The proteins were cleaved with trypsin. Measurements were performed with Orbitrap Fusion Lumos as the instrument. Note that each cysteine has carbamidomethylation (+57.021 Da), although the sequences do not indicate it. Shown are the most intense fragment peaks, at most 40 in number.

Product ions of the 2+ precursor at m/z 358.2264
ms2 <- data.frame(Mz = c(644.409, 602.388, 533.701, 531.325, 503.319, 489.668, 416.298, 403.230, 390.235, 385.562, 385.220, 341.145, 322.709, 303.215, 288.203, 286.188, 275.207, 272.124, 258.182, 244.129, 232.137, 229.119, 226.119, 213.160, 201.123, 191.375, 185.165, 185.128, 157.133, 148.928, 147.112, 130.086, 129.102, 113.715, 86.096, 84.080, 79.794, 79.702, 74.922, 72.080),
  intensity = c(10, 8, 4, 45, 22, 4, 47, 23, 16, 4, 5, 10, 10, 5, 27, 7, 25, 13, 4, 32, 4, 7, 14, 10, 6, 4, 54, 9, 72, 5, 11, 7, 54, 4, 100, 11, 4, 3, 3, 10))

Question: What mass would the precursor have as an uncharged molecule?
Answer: Result 714.438 Da; calc: (m/z − 1.00728) × 2.

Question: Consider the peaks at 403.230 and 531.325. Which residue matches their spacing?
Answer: Gap: 128.095 | Match: lysine (K) | Residue mass: 128.095

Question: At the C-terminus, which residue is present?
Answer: Lysine, symbol K.

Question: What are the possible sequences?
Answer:
* ALKNAAK | 90%

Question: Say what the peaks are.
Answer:
84.08	imm(K-NH3)
86.10	imm(L/I)
129.10	y1-H2O
130.09	y1-NH3
147.11	y1
157.13	a2
185.13	b2
201.12	y2-NH3
322.71	y6^2+
385.22	y4-H2O
403.23	y4
531.33	y5
644.41	y6

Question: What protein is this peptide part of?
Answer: Cardiolipin synthase (PI172_0879, A0AAD1BFZ8), residues 305 to 311 (not unique: other genes encoding it, 1).